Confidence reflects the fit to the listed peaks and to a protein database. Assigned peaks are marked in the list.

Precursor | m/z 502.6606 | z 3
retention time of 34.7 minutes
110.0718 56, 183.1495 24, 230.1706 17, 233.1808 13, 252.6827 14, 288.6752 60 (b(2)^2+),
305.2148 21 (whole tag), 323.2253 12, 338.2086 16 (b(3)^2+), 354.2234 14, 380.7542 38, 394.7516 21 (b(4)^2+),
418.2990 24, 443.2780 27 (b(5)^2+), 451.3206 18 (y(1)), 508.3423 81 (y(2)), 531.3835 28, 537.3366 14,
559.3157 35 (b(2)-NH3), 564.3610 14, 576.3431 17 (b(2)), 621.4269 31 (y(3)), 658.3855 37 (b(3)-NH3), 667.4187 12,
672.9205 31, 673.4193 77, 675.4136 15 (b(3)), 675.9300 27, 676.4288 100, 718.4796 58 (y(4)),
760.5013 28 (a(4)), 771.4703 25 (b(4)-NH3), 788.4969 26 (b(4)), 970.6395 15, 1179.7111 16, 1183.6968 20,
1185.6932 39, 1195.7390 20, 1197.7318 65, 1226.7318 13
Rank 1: [+304.2071]-RDVLPLGK[+304.2071], 0.99
PTMs: a TMTpro tag on the N-terminus and a TMTpro tag on K8; Calculated monoisotopic mass: 1504.9586 Da; Precursor mass error: +0.9 ppm; Explained intensity: 42%; Source protein: Mini-chromosome maintenance complex-binding protein (MCMBP, Q9BTE3); Observed mass: 1504.960 Da

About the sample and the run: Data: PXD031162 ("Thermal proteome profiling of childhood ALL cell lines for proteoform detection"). Organism: Homo sapiens. The sample: material: cells; health: childhood B cell precursor acute lymphoblastic leukemia; extract: soluble protein after heat treatment; fraction: 56. The digest was prepared with trypsin. Instrument = Q Exactive HF; fragmentation = HCD.